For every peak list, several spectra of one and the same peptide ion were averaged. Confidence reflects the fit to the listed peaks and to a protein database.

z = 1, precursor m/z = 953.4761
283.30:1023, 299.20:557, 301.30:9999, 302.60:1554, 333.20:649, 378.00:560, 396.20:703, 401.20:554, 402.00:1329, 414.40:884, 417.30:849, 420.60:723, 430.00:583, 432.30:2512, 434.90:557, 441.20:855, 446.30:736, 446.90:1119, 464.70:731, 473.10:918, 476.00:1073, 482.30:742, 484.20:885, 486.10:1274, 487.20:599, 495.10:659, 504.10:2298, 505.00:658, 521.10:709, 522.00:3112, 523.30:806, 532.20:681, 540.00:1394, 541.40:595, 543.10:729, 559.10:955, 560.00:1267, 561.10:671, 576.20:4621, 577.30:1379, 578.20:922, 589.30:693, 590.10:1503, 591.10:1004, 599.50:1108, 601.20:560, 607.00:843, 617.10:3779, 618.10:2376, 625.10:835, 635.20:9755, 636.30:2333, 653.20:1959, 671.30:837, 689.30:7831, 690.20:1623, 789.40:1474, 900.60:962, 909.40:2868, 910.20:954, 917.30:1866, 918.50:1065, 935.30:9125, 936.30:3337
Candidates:
1. TYIGSMPGK [0.99]
Elemental formula: C42H68N10O13S | Theoretical neutral mass: 952.4688 Da | Bond coverage: 4 of 8 | Residues the ladder does not order: T1-Y2, G4-S5, P7-K9
Annotated peaks:
* 301.30 = y3
* 635.20 = b6-H2O
* 935.30 = precursor-H2O
* 689.30 = y7
* 576.20 = y6
* 522.00 = b5
* 432.30 = y4
* 636.30 = b6-H2O M+1
* 504.10 = b5-H2O
* 653.20 = b6
* 690.20 = y7 M+1
* 789.40 = b8-H2O
* 577.30 = y6 M+1
* 417.30 = b4-H2O
* 671.30 = y7-H2O
* 505.00 = b5-H2O M+1

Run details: The sample derives from Escherichia coli. Note that fragmentation was by CID. Expect fragment mass errors of up to 0.5 m/z.